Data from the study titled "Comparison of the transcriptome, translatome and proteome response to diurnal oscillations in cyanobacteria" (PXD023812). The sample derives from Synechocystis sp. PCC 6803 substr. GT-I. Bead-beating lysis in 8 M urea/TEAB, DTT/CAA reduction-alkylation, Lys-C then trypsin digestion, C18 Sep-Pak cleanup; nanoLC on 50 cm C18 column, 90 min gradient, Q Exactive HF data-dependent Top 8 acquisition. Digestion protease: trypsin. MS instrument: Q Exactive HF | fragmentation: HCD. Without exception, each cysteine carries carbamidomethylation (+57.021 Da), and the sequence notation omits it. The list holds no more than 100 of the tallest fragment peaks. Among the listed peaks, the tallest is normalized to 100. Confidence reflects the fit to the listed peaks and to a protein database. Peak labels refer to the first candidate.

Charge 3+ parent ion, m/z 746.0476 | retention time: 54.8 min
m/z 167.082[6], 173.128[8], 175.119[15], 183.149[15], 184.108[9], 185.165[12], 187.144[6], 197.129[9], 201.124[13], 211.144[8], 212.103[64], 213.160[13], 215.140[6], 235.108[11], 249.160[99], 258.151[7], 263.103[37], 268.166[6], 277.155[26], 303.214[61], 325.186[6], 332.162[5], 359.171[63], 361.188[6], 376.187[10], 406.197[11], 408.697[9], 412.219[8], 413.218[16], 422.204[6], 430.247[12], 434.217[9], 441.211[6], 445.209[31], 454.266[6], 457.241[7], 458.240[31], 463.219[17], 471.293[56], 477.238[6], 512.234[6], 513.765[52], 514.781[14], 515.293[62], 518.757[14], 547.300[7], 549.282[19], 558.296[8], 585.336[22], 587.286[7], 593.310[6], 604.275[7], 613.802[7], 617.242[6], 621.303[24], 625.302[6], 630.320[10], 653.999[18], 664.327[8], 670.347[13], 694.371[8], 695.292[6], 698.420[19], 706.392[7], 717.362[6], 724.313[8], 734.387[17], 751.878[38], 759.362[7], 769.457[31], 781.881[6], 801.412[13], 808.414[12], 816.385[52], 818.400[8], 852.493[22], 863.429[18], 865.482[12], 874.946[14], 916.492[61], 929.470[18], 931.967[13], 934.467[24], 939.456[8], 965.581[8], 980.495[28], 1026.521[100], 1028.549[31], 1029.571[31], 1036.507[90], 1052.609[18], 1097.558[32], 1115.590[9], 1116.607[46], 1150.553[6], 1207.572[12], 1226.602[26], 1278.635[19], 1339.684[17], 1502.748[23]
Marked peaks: y1 = 175.119 | a2 = 249.160 | y4^2+ = 258.151 | int(PIG) = 268.166 | b2 = 277.155 | y2 = 303.214 | int(LPN) = 325.186 | int(PNF) = 359.171 | int(NFV) = 361.188 | int(YLE) = 406.197 | y7^2+ = 408.697 | int(PNFV) = 458.240 | int(YLEA) = 477.238 | int(PIGED) = 512.234 | y9^2+ = 513.765 | y4 = 515.293 | y10^2+ = 549.282 | y11^2+ = 613.802 | int(PNFVY) = 621.303 | y5 = 630.320 | y17^3+ = 653.999 | y12^2+ = 670.347 | a6 = 706.392 | b6-NH3 = 717.362 | b6 = 734.387 | y13^2+ = 751.878 | y6 = 759.362 | y14^2+ = 801.412 | y7 = 816.385 | y15^2+ = 874.946 | y8 = 929.470 | y16^2+ = 931.967 | y17^2+ = 980.495 | y9 = 1026.521 | y10 = 1097.558 | y11 = 1226.602 | y12 = 1339.684 | y13 = 1502.748
Suggested sequence: YLPNFVYLEAPIGEDPDKR
How sure: 0.99
Mods: none; Intensity explained: 49%; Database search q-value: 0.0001; From protein: HrEpiB (sll0576, P74729); Location: 252-270; Observed mass: 2235.121 Da
Looks chimeric with: LTAGNPMNFLGMAR/2 at m/z 746.87, with b2 = 215.140 | y4 = 434.217 | b5 = 457.241 | y5 = 547.300 | y6 = 694.371 | y7 = 808.414 | y8 = 939.456 | y9 = 1036.507 | y10 = 1150.553 | y11 = 1207.572